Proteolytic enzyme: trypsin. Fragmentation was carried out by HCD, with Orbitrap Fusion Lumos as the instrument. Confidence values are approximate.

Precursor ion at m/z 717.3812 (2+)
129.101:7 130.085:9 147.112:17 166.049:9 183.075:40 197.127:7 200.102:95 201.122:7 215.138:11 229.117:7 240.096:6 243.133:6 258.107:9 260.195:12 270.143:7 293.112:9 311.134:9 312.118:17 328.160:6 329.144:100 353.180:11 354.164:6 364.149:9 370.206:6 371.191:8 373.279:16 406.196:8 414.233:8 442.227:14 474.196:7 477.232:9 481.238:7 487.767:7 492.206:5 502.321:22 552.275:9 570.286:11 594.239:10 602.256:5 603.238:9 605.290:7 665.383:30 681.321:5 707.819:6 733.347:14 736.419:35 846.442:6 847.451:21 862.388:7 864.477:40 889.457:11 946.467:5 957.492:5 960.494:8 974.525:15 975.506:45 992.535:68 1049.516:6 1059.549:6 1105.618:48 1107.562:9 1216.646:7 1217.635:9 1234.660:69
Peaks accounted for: 329.144 is b3, 200.102 is b2, 1234.660 is y10, 992.535 is y8, 1105.618 is y9, 975.506 is y8-NH3, 864.477 is y7, 183.075 is b2-NH3, 736.419 is y6, 665.383 is y5, 502.321 is y4, 847.451 is y7-NH3, 312.118 is b3-NH3, 147.112 is y1, 373.279 is y3, 974.525 is y8-H2O, 442.227 is b4, 260.195 is y2, 215.138 is int. EI-CO, 353.180 is int. QEI-H2O, 570.286 is b5, 364.149 is int. AYE, 258.107 is int. QE, 311.134 is b3-H2O, 130.085 is y1-NH3, 1217.635 is y10-NH3, 293.112 is int. YE, 477.232 is int. AYEL, 552.275 is b5-H2O, 414.233 is a4, 371.191 is int. QEI, 406.196 is int. YEL, 129.101 is y1-H2O, 487.767 is y8-H2O++, 1216.646 is y10-H2O, 370.206 is int. IQQ, 328.160 is int. QQA, 243.133 is int. EI, 240.096 is int. QE-H2O, 492.206 is int. QAYE, 681.321 is b6-NH3
ID: AQEIQQAYELIK
Est. probability: 99%
Molecular formula: C64H104N16O21
Theoretical neutral mass: 1432.7562 Da
Precursor mass error: -5.8 ppm
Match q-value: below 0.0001
Order not shown by the fragments: A1-Q2